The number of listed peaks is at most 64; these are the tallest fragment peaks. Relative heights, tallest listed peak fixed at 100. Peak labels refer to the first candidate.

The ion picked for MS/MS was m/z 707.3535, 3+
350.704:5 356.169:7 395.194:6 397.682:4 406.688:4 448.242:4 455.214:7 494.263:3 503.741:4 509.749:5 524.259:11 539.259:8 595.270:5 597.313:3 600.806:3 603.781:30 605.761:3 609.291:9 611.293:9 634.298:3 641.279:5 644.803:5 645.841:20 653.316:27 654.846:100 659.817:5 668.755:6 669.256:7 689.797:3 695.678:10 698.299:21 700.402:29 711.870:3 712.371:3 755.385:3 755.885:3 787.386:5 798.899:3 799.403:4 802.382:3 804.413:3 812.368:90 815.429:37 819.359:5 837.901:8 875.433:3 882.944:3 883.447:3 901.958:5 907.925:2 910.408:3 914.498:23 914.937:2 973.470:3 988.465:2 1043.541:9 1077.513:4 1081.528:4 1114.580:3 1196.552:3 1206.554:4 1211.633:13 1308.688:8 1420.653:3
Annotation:
* 700.40 = y6
* 350.70 = y6^2+
* 815.43 = y7
* 914.50 = y8
* 1043.54 = y9
* 1114.58 = y10
* 1211.63 = y11
* 1308.69 = y12
* 654.85 = y12^2+
* 711.87 = y13^2+
* 755.39 = y14^2+
* 798.90 = y15^2+
* 882.94 = y17^2+
* 356.17 = b3
* 524.26 = b5
* 611.29 = b6
* 812.37 = b8
* 406.69 = b8^2+
* 455.21 = b9^2+
* 503.74 = b10^2+
* 1077.51 = b11
* 539.26 = b11^2+
* 1206.55 = b12
* 603.78 = b12^2+
* 653.32 = b13^2+
* 1420.65 = b14
* 973.47 = b19^2+
* 597.31 = y11-H2O^2+
* 645.84 = y12-H2O^2+
* 397.68 = b8-H2O^2+
* 988.47 = b10-H2O
* 595.27 = b12-NH3^2+
* 644.80 = b13-NH3^2+
* 907.93 = b18-H2O^2+
* 395.19 = internal-PPAE
* 494.26 = internal-PPAEV
* 609.29 = internal-PPAEVD
* 712.37 = y13^2+ iso1
* 755.89 = y14^2+ iso1
* 799.40 = y15^2+ iso1
* 883.45 = y17^2+ iso1
Best candidate: [Formyl]-RGNPASSNPPAEVDPDTVLR, probability 0.40

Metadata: The sample was prepared from Mus musculus. Sample conditions: strain: mouse embryonic stem cells; material: nuclear extract; treatment: DSSO cross-linking; extract: anti-ARID1A immunoprecipitation, high-pH reversed-phase fractionated. enzyme=trypsin. These are CID spectra acquired on Orbitrap Fusion Lumos.